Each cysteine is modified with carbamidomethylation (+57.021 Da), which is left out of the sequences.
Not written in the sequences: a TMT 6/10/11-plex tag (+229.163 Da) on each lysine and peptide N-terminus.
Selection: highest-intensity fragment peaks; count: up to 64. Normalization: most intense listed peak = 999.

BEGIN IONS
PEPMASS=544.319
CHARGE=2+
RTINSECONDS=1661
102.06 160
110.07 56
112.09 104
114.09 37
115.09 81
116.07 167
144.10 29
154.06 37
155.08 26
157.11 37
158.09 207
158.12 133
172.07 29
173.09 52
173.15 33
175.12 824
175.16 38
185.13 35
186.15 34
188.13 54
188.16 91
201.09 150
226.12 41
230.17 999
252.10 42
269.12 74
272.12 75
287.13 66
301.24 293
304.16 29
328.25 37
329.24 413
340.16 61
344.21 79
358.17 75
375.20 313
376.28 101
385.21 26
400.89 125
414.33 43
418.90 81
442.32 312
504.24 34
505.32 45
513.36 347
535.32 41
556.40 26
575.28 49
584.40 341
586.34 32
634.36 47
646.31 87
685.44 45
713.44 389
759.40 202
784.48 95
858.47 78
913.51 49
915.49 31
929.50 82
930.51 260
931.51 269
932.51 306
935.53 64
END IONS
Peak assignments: y1 (175.12); y2 (304.16); y3 (375.20); y4 (504.24); y5 (575.28); y6 (646.31); y7 (759.40); b1 (329.24); b2 (442.32); b3 (513.36); b4 (584.40); b5 (713.44); b6 (784.48); b7 (913.51); y1-H2O (157.11); y1-NH3 (158.09); y2-NH3 (287.13); y3-NH3 (358.17); a1 (301.24); a2 (414.33); a4 (556.40); a5 (685.44); precursor-H2O(2+) (535.32); AE-CO internal (173.09); LA internal (185.13); AE internal (201.09); AAE internal (272.12); LAAE internal (385.21); imm E (102.06); imm R-NH3 (112.09); whole tag (230.17)
Interpretation: VLAAEAER (99%)
Calculated mass: 1086.6236 Da
Matched intensity: 69%
Cleavages seen: 7 of 7
Order not shown by the fragments: none

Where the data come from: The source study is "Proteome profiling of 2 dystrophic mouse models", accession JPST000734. Sample: Mus musculus. The sample: strain: C57BL/6 background; material: tibialis anterior muscle; health: mixed: healthy and Duchenne muscular dystrophy models; multiplexed genotypes: wild type, mdx, mdx52 (3 mice each); fraction: IEF fraction 53. Protein cleavage by trypsin. Instrument used: Q Exactive. Fragmentation used: HCD.